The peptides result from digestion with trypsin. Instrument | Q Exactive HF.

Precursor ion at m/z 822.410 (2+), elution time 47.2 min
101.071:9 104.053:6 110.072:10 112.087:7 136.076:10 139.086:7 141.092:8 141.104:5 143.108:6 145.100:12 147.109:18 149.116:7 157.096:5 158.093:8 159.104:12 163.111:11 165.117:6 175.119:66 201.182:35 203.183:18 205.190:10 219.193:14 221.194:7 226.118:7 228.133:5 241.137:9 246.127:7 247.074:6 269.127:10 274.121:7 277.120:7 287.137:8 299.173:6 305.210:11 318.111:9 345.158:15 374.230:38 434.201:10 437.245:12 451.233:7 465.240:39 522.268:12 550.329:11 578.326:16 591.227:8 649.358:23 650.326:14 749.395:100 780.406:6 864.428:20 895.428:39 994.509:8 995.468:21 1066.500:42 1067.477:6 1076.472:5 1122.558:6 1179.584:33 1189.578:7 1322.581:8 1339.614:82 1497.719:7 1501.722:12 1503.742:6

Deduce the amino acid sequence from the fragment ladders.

The neutral mass is 1642.805 Da for the 2+ precursor at m/z 822.410.

y ions, from the C-terminus, starting at water plus a proton (19.018):
y1 175.119: +156.101 = R
y3 451.233: +276.114 = a gap that may be E + F (this step gives no order)
y4 522.268: +71.035 = A
y5 650.326: +128.058 = Q
y6 749.395: +99.069 = V
y7 864.428: +115.033 = D
y8 995.468: +131.040 = M
y9 1066.500: +71.032 = A
y10 1179.584: +113.084 = L/I
From the final y ion to the full peptide (MH+): 464.23 = C(+57.02) with the terminal +304.21

Starting from a proton (1.007), the b series reads from the N-terminus:
b1 465.240: +464.233 = C(+57.02) with the terminal +304.21
b2 578.326: +113.086 = L/I
b3 649.358: +71.032 = A
b4 780.406: +131.048 = M
b5 895.428: +115.022 = D
b6 994.509: +99.081 = V
b7 1122.558: +128.049 = Q

Sequence with mass gaps: (itraq8)-C(cam)LAMDVQA[276.114 Da]R. I and L are not distinguished.

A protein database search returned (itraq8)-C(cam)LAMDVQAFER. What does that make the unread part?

- FE: calculated 276.111, observed 276.114
Calculated mass 1642.811 Da; observed 1642.805 Da.

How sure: 99%
Assigned peaks: 101.07: immonium Q; 104.05: immonium M; 112.09: immonium R-NH3; 158.09: y(1)-NH3; 175.12: y(1); 228.13: internal VQ; 247.07: internal MD; 277.12: internal FE; 287.14: y(2)-NH3; 299.17: internal VQA; 318.11: internal AMD; 434.20: y(3)-NH3; 437.25: a(1); 451.23: y(3); 465.24: b(1); 522.27: y(4); 550.33: a(2); 578.33: b(2); 649.36: b(3); 650.33: y(5); 749.40: y(6); 780.41: b(4); 864.43: y(7); 895.43: b(5); 994.51: b(6); 995.47: y(8); 1066.50: y(9); 1122.56: b(7); 1179.58: y(10)